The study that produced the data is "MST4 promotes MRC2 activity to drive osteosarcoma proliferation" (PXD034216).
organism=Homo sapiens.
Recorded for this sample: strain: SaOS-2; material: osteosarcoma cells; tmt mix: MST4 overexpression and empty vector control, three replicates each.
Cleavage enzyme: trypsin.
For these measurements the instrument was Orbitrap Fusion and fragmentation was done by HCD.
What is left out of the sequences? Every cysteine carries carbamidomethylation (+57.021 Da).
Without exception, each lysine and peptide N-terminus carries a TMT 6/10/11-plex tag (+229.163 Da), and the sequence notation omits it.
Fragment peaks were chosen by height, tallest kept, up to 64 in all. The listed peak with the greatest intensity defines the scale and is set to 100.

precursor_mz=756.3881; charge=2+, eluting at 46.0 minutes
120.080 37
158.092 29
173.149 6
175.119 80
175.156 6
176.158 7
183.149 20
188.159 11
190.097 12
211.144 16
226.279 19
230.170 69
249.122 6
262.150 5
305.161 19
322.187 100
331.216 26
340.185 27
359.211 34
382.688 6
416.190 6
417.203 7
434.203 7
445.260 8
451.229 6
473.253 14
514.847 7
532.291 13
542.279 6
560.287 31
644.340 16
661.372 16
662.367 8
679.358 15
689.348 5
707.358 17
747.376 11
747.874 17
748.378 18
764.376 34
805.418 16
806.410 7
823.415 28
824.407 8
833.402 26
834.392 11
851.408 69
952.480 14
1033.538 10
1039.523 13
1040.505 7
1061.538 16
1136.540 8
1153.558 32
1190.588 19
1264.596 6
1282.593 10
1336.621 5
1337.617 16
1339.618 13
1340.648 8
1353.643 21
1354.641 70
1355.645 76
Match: ENSFGSPLEFR - near certain
Mods: only the fixed ones | Elemental formula: C65[13C]4H103N16[15N]O21 | Calculated monoisotopic mass: 1510.7619 Da | Mass error: -0.2 ppm | Share of listed intensity explained: 72% | Bond coverage: 9 of 10 | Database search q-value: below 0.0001 | Protein match: Serine/arginine repetitive matrix protein 2 (SRRM2, Q9UQ35) | Protein positions: 1324-1334 | Residues the ladder does not order: P7-L8
Peak labels: imm. F 120.08, y_1-NH3 158.09, y_1 175.12, int PL-CO 183.15, int PL 211.14, cleaved tag 230.17, y_2-NH3 305.16, y_2 322.19, a_1 331.22, int PLE 340.19, b_1 359.21, y_3-NH3 434.20, a_2 445.26, y_3 451.23, b_2 473.25, a_3 532.29, b_3-H2O 542.28, b_3 560.29, y_5-NH3 644.34, y_5 661.37, a_4 679.36, b_4-H2O 689.35, b_4 707.36, prec-H2O++ 747.38, prec-NH3++ 747.87, prec-NH3++ isotope 748.38, b_5 764.38, y_7 805.42, a_6 823.42, b_6-H2O 833.40, b_6-NH3 834.39, b_6 851.41, y_8 952.48, y_9 1039.52, b_8 1061.54, y_10-NH3 1136.54, y_10 1153.56, b_9 1190.59